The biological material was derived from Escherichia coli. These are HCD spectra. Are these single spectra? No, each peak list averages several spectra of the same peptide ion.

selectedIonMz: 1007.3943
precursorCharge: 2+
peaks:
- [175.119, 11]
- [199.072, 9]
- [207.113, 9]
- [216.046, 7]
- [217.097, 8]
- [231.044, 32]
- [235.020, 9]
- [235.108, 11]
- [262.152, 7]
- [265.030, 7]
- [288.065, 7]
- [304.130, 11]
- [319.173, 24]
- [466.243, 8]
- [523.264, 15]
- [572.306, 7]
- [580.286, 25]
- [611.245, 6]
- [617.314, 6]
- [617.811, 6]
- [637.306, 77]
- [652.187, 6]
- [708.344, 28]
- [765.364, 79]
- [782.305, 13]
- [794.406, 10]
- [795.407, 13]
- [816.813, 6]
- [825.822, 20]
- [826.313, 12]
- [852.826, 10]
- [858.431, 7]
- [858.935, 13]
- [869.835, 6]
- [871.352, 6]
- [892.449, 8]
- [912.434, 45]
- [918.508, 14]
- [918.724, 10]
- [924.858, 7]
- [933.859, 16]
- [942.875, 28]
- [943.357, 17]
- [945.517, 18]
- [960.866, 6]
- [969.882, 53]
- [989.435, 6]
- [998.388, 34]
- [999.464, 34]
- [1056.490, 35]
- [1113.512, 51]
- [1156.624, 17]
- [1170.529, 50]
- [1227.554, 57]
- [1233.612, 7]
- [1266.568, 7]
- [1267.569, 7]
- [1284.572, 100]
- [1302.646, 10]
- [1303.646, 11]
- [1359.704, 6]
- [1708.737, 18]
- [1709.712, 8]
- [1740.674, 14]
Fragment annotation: 175.119 is y1 | 262.152 is y2 | 319.173 is y3 | 466.243 is y4 | 523.264 is y5 | 580.286 is y6 | 637.306 is y7 | 708.344 is y8 | 765.364 is y9 | 912.434 is y10 | 999.464 is y11 | 1056.490 is y12 | 1113.512 is y13 | 1170.529 is y14 | 1227.554 is y15 | 1284.572 is y16 | 933.859 is y19++ | 235.108 is b2 | 1266.568 is y16-H2O | 924.858 is y19-H2O++ | 217.097 is b2-H2O | 304.130 is b3-H2O | 207.113 is a2 | 998.388 is parent-H2O++ | 1267.569 is y16-H2O 13C
Peptide call: FSSC[Glutathione]GGGGGSFGAGGGFGSR, 99%
Modified residues: glutathionylation on C4
Molecular formula: C81H116N26O31S2
Matched intensity: 62%
Order taken from the database: S3-C4